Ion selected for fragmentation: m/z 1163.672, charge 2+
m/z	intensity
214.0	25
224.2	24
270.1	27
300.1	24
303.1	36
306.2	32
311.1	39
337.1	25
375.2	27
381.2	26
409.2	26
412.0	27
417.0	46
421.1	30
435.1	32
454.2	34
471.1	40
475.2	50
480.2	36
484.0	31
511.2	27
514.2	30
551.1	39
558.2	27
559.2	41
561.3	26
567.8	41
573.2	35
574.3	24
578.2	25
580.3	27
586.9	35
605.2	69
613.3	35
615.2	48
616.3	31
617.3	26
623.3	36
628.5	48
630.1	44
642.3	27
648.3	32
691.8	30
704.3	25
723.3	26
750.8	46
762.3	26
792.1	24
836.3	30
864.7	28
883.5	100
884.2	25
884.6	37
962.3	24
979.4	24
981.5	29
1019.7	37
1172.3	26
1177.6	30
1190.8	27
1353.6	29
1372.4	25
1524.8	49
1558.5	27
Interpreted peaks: y8 = 883.5, y4 = 475.2, b6-18 = 615.2, y13 = 1353.6, b3 = 270.1, y12(2+) = 642.3, y15(2+) = 762.3, b7 = 704.3
Assignment: VLGSFEAVGIAITNAPLVVLTNK
Conf.: 90%
Formula: C107H180N26O31
Monoisotopic mass: 2325.3308 Da
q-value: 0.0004
Species: Trichodesmium erythraeum

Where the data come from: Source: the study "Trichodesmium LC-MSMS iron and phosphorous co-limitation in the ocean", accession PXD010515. The biological source of the sample is Trichodesmium erythraeum IMS101. Recorded for this sample: strain: IMS101. The sample was digested using trypsin. Measured on Orbitrap Fusion. MS2 resolution: low (0.5 m/z tolerance).